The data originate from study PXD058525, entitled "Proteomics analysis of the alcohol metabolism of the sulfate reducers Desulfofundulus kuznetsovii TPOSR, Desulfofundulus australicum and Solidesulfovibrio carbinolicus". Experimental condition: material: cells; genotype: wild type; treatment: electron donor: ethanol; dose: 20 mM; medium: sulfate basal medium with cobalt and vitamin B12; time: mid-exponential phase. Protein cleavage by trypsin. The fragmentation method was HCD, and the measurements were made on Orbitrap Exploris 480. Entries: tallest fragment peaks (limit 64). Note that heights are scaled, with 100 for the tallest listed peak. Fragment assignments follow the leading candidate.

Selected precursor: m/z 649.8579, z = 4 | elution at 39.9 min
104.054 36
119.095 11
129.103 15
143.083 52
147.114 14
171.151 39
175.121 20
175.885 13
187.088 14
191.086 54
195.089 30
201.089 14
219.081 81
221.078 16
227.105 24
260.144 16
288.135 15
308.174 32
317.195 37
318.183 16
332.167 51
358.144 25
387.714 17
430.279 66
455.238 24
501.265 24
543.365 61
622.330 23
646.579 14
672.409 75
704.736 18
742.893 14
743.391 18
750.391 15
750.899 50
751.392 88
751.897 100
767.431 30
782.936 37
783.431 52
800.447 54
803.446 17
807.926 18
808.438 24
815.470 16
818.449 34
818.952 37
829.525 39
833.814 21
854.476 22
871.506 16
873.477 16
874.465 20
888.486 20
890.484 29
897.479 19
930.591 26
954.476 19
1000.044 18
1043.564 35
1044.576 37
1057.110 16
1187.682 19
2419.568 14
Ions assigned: 104.05 is imm(M), 175.12 is y1, 195.09 is b2, 308.17 is b3, 317.20 is y3, 430.28 is y4, 543.37 is y5, 672.41 is y6, 782.94 is b14^2, 783.43 is b14^2 13C, 803.45 is y7, 815.47 is b8-H2O, 818.45 is b15^2, 818.95 is b15^2 13C, 888.49 is b17-H2O^2, 890.48 is y8, 897.48 is b17^2
First choice: GHITLTPLRFELADAASMEILAAR
Posterior probability: 0.90
Modified residues: none
Elemental formula: C115H190N32O34S
Precursor mass error: +7.0 ppm
Explained intensity: 32%
Neutral mass: 2595.402 Da
Residues the ladder does not order: G1-H2, T4-D14